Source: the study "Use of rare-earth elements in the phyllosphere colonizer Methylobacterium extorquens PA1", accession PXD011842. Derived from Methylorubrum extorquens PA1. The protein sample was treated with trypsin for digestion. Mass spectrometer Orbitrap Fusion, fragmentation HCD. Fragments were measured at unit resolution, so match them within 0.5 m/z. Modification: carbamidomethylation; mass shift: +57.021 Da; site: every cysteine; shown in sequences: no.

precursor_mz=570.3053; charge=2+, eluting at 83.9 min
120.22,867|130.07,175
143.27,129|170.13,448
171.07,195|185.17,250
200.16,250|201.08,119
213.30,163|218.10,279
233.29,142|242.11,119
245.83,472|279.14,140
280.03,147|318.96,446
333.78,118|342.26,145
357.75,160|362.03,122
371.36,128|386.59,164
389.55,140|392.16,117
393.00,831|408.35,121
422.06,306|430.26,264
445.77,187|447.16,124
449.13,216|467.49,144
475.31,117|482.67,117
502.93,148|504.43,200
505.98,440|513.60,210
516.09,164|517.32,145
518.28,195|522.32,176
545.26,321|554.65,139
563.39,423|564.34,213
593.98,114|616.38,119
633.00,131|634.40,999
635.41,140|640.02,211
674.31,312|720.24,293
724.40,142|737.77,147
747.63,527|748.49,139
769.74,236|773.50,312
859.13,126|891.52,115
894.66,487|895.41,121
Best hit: NMFIAGLFAR
Conf.: 0.99
Other possibilities: nothing close
Modifications: none
Chemical formula: C53H82N14O12S
Calculated mass: 1138.5957 Da
Precursor mass error: +0.3 ppm
Explained intensity: 33%
Precursor neutral mass: 1138.596 Da
Peak assignments: imm. F (120.22); a2 (218.10); b3 or y3 (393.00); y9(2+) (513.60); y5 (563.39); b6-H2O or y6-H2O (616.38); y6 (634.40); y6 iso1 (635.41); y7 (747.63); y7 iso1 (748.49); y8 (894.66)